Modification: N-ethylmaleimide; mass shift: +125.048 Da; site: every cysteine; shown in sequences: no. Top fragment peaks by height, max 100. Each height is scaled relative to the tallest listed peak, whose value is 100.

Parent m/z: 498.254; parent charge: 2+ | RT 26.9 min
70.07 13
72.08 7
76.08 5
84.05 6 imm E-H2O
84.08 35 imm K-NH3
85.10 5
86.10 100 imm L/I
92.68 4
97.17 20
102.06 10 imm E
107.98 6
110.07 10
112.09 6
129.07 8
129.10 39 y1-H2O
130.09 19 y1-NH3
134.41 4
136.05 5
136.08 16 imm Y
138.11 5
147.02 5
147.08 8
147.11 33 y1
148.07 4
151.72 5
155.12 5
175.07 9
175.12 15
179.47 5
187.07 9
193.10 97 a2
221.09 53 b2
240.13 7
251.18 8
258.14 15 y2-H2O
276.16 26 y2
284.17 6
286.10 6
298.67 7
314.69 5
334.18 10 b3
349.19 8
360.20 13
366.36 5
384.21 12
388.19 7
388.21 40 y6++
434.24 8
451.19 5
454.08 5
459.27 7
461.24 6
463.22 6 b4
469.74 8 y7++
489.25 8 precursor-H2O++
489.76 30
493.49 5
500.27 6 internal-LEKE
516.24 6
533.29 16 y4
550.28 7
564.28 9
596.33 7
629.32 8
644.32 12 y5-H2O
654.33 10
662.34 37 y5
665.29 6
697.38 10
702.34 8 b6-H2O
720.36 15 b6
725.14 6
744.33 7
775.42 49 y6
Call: GYLEKEEK (firm)
Elemental formula: C44H70N10O16; Calculated mass: 994.4971 Da; Intensity explained: 63%; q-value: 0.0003

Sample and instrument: Sample species: Drosophila melanogaster. Sample conditions: strain: S2R+; material: cells; genotype: control knockdown (lacZ dsRNA). Digest: trypsin. Instrument: Q Exactive Plus (fragmentation by HCD).